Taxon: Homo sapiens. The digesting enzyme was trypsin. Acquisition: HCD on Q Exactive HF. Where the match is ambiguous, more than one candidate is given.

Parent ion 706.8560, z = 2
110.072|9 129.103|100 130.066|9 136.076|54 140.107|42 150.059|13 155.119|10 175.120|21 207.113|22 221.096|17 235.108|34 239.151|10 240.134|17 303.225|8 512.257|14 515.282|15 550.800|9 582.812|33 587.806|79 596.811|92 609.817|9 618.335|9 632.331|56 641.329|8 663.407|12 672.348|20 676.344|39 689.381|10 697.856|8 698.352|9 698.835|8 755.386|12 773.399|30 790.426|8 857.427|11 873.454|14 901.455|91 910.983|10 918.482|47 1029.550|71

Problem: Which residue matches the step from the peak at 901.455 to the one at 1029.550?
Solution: Delta = 128.095; match: lysine (K) (residue mass 128.095).

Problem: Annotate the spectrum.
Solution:
y1: 150.059
y2: 221.096
y4: 512.257
b5: 672.348
b6: 773.399
b7: 901.455
b8: 1029.550
b8^2: 515.282
b9^2: 596.811
b10^2: 632.331
b6-H2O: 755.386
b9-H2O^2: 587.806
p-H2O^2: 697.856
internal YA-CO: 207.113
internal YA: 235.108
immonium Y: 136.076
p-H2O^2 M+1: 698.352

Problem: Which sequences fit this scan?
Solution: ISREWTQKYAM
Assignment confidence: 99%

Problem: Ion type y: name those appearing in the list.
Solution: y1, y2 and y4.

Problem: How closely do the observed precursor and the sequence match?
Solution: Theory gives m/z 706.8532; the error is then +4.0 ppm.